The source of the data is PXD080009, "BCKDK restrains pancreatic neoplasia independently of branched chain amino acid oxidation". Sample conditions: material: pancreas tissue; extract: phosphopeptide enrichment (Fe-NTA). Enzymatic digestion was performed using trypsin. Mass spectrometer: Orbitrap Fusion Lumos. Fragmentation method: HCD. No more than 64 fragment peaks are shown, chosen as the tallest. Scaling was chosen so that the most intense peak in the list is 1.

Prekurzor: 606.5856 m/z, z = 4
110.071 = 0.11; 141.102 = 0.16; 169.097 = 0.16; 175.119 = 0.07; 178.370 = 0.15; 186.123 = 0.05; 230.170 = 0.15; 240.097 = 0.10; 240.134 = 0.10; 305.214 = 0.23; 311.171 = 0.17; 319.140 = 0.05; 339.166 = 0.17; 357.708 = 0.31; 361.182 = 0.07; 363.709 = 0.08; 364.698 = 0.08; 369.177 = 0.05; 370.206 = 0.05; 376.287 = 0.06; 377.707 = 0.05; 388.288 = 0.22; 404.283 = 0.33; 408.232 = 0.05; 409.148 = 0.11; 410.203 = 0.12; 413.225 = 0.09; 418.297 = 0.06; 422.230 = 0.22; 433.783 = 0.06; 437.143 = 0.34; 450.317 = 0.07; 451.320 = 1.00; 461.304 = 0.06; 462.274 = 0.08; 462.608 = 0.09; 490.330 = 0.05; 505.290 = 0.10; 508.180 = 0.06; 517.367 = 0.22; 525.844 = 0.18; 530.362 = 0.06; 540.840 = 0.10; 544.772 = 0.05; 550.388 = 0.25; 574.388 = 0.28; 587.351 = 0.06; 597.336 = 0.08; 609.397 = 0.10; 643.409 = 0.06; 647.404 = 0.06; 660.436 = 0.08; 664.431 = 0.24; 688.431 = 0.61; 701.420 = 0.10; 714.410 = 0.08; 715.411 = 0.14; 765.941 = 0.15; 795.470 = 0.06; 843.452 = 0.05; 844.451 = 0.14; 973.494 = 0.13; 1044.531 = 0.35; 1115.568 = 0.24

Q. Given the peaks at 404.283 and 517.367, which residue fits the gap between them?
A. The distance between the peaks is 113.084, which fits the residue mass of leucine or isoleucine (L/I), 113.084.

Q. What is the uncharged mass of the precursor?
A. Neutral mass: 2422.313 Da; formula: (m/z − 1.00728) × 4.

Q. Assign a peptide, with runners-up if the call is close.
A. (tmtpro)-VLGNPK(tmtpro)S(ph)DEMNVK(tmtpro), 99%

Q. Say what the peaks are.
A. 305.214 whole tag | 376.287 a1 | 404.283 b1 | 451.320 y1 | 517.367 b2 | 550.388 y2 | 574.388 b3 | 609.397 b6++ | 647.404 y3-NH3 | 660.436 a4 | 664.431 y3 | 688.431 b4 | 701.420 b8-H3PO4++ | 765.941 b9-H3PO4++ | 795.470 y4

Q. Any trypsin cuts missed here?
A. missed=1; after K6.

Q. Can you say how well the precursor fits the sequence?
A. The error is +0.8 ppm relative to the theoretical m/z of 606.5851.

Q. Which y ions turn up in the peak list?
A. y1, y2, y3 and y4.